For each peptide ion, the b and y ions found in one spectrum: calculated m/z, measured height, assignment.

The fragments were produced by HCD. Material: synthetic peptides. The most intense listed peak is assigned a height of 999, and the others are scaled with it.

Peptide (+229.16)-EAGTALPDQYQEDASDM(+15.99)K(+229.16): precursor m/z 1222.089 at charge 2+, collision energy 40
359.213:370 "b1" / 376.276:210 "y1" / 430.250:190 "b2" / 487.271:200 "b3" /
523.311:80 "y2" / 588.319:629 "b4" / 638.338:20 "y3" / 659.356:999 "b5" /
725.370:30 "y4" / 772.440:569 "b6" / 796.407:40 "y5" / 911.434:20 "y6" /
984.520:230 "b8" / 1112.578:70 "b9" / 1275.642:30 "b10" / 1403.700:10 "b11" /
1532.743:20 "b12" / 1647.770:30 "b13" / 1671.737:20 "y12"

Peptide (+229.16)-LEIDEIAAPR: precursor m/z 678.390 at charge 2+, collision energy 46
175.119:451 "y1" / 272.172:440 "y2" / 343.209:140 "y3" / 343.254:408 "b1" /
386.203:21 "y7++" / 414.246:150 "y4" / 472.297:677 "b2" / 527.330:226 "y5" /
585.381:193 "b3" / 656.373:322 "y6" / 700.408:999 "b4" / 771.400:43 "y7" /
829.450:709 "b5" / 884.484:54 "y8" / 942.535:86 "b6"

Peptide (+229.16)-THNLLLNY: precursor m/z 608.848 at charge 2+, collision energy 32
182.081:20 "y1" / 296.124:80 "y2" / 348.206:999 "b4++" / 404.748:360 "b5++" /
409.208:10 "y3" / 461.290:60 "b6++" / 468.277:60 "b2" / 518.311:40 "b7++" /
582.320:140 "b3" / 695.404:220 "b4" / 808.488:250 "b5" / 921.572:100 "b6" /
1035.615:10 "b7"

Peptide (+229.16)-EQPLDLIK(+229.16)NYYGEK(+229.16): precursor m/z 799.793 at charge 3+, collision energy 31
359.213:400 "b1" / 376.276:200 "y1" / 487.271:599 "b2" / 562.340:400 "y3" /
680.387:200 "y7++" / 698.434:400 "b8++" / 725.403:400 "y4" / 755.456:400 "b9++" /
793.471:999 "y9++" / 812.435:799 "b5" / 836.987:400 "b10++" / 918.519:200 "b11++" /
956.053:799 "y12++" / 1002.509:200 "y6" / 1011.551:400 "b13++" / 1020.083:200 "y13++"

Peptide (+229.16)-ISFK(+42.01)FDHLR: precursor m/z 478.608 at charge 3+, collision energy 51
175.119:999 "y1" / 213.135:90 "y3++" / 288.203:340 "y2" / 343.254:919 "b1" /
425.262:599 "y3" / 430.286:859 "b2" / 540.289:100 "y4" / 577.355:110 "b3" /
687.357:60 "y5"

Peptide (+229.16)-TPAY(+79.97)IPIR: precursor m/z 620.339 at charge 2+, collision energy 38
175.119:939 "y1" / 288.203:50 "y2" / 331.218:869 "b1" / 385.256:440 "y3" /
455.233:90 "y7++" / 498.340:80 "y4" / 499.308:170 "b3" / 741.370:70 "y5" /
742.337:430 "b4" / 812.407:100 "y6" / 855.422:440 "b5" / 909.459:999 "y7" /
952.474:30 "b6" / 1065.558:150 "b7"